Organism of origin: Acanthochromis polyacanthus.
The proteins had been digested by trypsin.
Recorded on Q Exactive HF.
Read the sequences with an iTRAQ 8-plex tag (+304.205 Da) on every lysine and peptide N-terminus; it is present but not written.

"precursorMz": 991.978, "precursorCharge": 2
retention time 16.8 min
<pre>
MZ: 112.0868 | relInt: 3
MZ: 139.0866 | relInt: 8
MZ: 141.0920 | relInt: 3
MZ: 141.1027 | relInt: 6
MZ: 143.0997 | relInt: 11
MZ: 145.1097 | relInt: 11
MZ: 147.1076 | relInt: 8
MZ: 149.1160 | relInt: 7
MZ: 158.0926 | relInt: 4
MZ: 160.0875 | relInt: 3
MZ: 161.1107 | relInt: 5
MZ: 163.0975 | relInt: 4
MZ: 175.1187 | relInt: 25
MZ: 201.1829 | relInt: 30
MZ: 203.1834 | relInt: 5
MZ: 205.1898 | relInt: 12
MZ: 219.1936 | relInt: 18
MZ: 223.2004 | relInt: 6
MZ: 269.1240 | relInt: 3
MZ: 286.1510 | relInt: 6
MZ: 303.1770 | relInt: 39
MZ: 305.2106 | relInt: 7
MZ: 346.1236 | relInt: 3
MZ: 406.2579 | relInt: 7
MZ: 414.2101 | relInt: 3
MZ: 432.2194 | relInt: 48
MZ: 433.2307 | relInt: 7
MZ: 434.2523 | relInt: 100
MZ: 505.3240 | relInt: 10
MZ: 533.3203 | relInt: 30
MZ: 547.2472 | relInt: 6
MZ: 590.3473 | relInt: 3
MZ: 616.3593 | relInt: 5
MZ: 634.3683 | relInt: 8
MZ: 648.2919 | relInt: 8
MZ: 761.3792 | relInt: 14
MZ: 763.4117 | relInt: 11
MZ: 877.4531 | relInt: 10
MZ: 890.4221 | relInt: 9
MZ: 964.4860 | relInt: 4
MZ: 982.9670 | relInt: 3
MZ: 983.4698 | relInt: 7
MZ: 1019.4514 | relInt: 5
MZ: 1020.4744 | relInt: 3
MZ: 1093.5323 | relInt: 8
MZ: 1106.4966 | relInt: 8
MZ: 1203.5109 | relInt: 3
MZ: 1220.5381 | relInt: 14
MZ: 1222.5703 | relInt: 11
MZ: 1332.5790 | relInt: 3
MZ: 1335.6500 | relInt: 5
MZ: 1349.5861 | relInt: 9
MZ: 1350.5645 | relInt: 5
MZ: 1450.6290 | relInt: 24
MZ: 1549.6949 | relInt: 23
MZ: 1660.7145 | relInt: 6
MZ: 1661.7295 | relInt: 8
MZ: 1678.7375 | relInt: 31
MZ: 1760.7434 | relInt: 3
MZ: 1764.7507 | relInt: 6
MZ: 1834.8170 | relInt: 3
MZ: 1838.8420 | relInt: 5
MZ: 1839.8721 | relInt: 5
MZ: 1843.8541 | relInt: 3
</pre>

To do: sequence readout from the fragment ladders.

The uncharged mass of the precursor at m/z 991.978 (2+) is 1981.941 Da.

The y series goes from the C-terminus, and its starting value is water plus a proton (19.018):
y1 175.1187: +156.1009 = R
y2 303.1770: +128.0583 = Q
y3 432.2194: +129.0424 = E
y4 547.2472: +115.0278 = D
y5 648.2919: +101.0447 = T
y6 761.3792: +113.0873 = L/I
y7 890.4221: +129.0429 = E
y8 1019.4514: +129.0293 = E
y9 1106.4966: +87.0452 = S
y10 1220.5381: +114.0415 = N
y11 1349.5861: +129.0480 = E
y12 1450.6290: +101.0429 = T
y13 1549.6949: +99.0659 = V
Difference between MH+ and the last y ion: 433.25 = E with the terminal +304.21

Series: b; read from: N-terminus; start: a proton (1.007):
b1 434.2523: +433.2450 = E with the terminal +304.21
b2 533.3203: +99.0680 = V
b3 634.3683: +101.0480 = T
b4 763.4117: +129.0434 = E
b5 877.4531: +114.0414 = N
b6 964.4860: +87.0329 = S
b7 1093.5323: +129.0463 = E
b8 1222.5703: +129.0380 = E
b9 1335.6500: +113.0797 = L/I

This spectrum was matched to EVTENSEELTDEQR, which has a computed mass of 1981.938 Da. Telling L from I takes more than these masses.

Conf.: near certain
Explained peaks:
- immonium R-NH3, 112.0868
- y1-NH3, 158.0926
- y1, 175.1187
- y2-NH3, 286.1510
- y2, 303.1770
- intact tag, 305.2106
- internal SEE, 346.1236
- a1, 406.2579
- y3-H2O, 414.2101
- y3, 432.2194
- b1, 434.2523
- a2, 505.3240
- b2, 533.3203
- y4, 547.2472
- b3-H2O, 616.3593
- b3, 634.3683
- y5, 648.2919
- y6, 761.3792
- b4, 763.4117
- b5, 877.4531
- y7, 890.4221
- b6, 964.4860
- precursor-H2O++, 982.9670
- precursor-NH3++, 983.4698
- y8, 1019.4514
- b7, 1093.5323
- y9, 1106.4966
- y10-NH3, 1203.5109
- y10, 1220.5381
- b8, 1222.5703
- b9, 1335.6500
- y11, 1349.5861
- y12, 1450.6290
- y13, 1549.6949